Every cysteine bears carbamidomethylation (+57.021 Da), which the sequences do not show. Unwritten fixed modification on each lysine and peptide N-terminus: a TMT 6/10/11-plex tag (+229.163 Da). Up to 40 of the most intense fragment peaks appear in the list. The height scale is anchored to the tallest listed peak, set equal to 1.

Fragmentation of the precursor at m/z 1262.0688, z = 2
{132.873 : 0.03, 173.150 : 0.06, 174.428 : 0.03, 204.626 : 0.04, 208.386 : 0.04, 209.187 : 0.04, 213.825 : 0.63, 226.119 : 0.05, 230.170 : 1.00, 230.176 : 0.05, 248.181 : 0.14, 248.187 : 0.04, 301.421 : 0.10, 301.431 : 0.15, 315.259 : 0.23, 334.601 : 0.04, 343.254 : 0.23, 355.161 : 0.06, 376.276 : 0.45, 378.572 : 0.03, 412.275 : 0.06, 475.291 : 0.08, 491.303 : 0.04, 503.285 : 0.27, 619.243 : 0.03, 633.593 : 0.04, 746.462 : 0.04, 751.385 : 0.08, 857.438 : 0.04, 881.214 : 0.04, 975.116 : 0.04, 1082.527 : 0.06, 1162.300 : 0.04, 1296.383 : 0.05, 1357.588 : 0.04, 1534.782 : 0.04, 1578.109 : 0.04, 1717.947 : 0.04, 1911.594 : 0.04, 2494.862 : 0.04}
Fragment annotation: 376.276 y1 +K; 491.303 y2 +D; 751.385 y4 +ME; 1082.527 y7 +TTE; 343.254 b1 +I; 503.285 b2 +C; 857.438 b5 +PQE; 315.259 a1; 475.291 a2; 355.161 internal PQE; 230.170 intact tag
Rank 1: ICPQEYTCCTTEMEDK (confidence 90%)
Mods: only the fixed ones
Error: +1.1 ppm
Explained intensity: 55%
Cleavages seen: 7 of 15
Taxon: Mus musculus
Precursor neutral mass: 2522.123 Da
Order taken from the database: P3-E5, Y6-C9, T10-E12, M13-E14

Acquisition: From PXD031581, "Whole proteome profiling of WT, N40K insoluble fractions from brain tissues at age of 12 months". The sample was prepared from Mus musculus. Conditions of this sample: run type: fraction series; material: hippocampus; time: 12 months of age; extract: RIPA-insoluble fraction (8 M urea, 2% SDS); tmt mix: wild type and N40K transgenic; fraction: 34. Digestion protease: trypsin. Fragmentation: HCD; instrument: Q Exactive HF.